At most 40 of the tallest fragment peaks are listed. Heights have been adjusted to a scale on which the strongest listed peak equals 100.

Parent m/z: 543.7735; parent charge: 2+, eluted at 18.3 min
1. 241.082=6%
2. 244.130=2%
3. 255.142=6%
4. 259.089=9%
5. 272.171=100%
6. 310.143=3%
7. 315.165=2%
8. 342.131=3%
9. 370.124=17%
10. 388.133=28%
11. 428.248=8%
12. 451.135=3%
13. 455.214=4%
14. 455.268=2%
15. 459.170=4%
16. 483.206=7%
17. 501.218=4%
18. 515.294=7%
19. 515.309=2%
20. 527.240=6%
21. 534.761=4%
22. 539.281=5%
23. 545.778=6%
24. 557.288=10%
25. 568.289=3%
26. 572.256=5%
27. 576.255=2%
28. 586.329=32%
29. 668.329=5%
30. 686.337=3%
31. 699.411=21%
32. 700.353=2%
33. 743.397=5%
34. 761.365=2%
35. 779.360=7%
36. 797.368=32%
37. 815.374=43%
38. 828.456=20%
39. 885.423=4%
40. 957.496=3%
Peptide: EEELAKDPR
Probability: 99%
Lower-ranked matches: -
Chemical formula: C45H75N13O18 | Calculated monoisotopic mass: 1085.5353 Da | Precursor error: -2.6 ppm | Explained intensity: 82% | Cleavages seen: 7 of 8 | Protein match: Maltose/maltodextrin-binding periplasmic protein (malE, P0AEY0) | Protein positions: 334-342 | Precursor neutral mass: 1085.532 Da | Residues the ladder does not order: P8-R9
Identified fragments: b2-H2O at 241.082; internal KD at 244.130; y2-NH3 at 255.142; b2 at 259.089; y2 at 272.171; internal AKD at 315.165; b3-H2O at 370.124; b3 at 388.133; internal LAKD at 428.248; b4-H2O at 483.206; b4 at 501.218; y4 at 515.294; precursor-H2O 2+ at 534.761; b5 at 572.256; y5 at 586.329; y6 at 699.411; b6 at 700.353; b7-H2O at 797.368; b7 at 815.374; y7 at 828.456; y8 at 957.496

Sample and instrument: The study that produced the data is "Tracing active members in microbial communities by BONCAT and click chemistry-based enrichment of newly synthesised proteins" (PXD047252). Species listed for the study: Saccharomyces cerevisiae and Escherichia coli str. K-12 substr. W3110. The sample: extract: newly synthesised protein eluate (amino acid-blocked streptavidin beads). Proteins were proteolysed with trypsin. The peptides were measured on Bruker Daltonics timsTOF series.